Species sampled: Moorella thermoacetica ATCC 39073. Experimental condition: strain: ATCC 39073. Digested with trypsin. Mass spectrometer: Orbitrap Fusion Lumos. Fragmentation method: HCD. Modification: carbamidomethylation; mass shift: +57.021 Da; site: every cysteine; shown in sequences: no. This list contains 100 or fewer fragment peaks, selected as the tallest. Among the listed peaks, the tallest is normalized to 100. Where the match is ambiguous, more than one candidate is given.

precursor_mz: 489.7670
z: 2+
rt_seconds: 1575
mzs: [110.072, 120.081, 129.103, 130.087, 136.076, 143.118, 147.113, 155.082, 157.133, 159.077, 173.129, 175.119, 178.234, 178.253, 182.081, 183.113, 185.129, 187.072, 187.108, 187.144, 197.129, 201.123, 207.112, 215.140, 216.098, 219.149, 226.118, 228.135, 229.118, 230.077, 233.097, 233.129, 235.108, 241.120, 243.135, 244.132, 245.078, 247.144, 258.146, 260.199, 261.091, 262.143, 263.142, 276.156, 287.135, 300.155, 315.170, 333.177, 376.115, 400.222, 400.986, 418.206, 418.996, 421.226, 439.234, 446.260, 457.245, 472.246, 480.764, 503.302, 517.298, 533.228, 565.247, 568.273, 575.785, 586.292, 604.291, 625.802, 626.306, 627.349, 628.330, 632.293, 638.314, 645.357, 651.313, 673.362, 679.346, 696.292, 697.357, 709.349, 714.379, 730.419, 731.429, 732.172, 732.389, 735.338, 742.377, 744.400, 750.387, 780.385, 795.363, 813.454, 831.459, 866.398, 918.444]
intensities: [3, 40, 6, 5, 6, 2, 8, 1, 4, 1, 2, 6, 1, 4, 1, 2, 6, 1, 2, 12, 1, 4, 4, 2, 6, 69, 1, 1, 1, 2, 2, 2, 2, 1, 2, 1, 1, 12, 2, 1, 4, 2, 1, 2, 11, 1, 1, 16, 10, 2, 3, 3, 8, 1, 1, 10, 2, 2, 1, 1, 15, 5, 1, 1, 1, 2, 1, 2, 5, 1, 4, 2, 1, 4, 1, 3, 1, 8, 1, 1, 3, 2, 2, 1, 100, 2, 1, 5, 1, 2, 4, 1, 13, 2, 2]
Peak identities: y1 +K (147.11), y2 +E (276.16), y3 +G (333.18), y4 +L (446.26), y5 +A (517.30), y6 +Q (645.36), y7 +S (732.39), y8 +V (831.46), b2 +FV (247.14), y1-H2O (129.10), y1-NH3 (130.09), y2-H2O (258.15), y3-H2O (315.17), y6-H2O (627.35), y6-NH3 (628.33), y7-H2O (714.38), y8-H2O (813.45), a2 (219.15), precursor-H2O++ (480.76), int. AL-CO (157.13), int. GE-CO (159.08), int. AL (185.13), int. GE (187.07), int. VS (187.11), int. SQ (216.10), int. SQA (287.14), int. LGE (300.16), int. SQAL (400.22), imm(F) (120.08)
Proposed peptide: FVSQALGEK
Probability: 0.99
Lower-ranked matches: none close
Theoretical neutral mass: 977.5182 Da | Error: +1.3 ppm | Matched intensity: 67% | Cleavages seen: 8 of 8 | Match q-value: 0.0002 | Observed mass: 977.519 Da | Order taken from the database: none